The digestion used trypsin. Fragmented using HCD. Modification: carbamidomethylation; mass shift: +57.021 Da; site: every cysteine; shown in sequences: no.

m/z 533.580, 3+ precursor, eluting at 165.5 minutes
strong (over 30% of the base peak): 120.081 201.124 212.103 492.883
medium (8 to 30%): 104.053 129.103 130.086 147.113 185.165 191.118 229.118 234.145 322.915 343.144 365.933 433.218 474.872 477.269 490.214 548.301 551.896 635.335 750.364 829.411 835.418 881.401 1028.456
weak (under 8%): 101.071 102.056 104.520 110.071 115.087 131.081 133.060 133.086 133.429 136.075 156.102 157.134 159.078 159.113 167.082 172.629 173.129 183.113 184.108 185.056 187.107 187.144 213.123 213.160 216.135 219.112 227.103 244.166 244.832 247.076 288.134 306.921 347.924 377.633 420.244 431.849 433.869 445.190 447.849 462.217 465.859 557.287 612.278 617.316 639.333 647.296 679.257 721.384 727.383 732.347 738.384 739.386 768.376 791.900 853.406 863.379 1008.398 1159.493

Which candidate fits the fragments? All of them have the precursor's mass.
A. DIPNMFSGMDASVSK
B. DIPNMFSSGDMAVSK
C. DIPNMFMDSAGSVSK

Best fit: C
Matching b and y ions: 7 for A, 6 for B and 11 for C.

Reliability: 99%
Fragment assignments: 104.05 -> immonium M, 120.08 -> immonium F, 129.10 -> y1-H2O+, 130.09 -> y1-NH3+, 131.08 -> int SA-CO, 147.11 -> y1+, 159.08 -> int SA, 159.11 -> int SV-CO, 184.11 -> int PN-CO, 187.11 -> int SV, 201.12 -> a2+, 212.10 -> int PN, 216.14 -> y2-H2O+, 229.12 -> b2+, 234.15 -> y2+, 247.08 -> int MD, 343.14 -> int PNM, 420.24 -> y4+, 477.27 -> y5+, 490.21 -> int PNMF, 548.30 -> y6+, 617.32 -> y7-H2O+, 635.34 -> y7+, 732.35 -> y8-H2O+, 750.36 -> y8+, 863.38 -> y9-H2O+, 881.40 -> y9+, 1028.46 -> y10+, 1159.49 -> y11+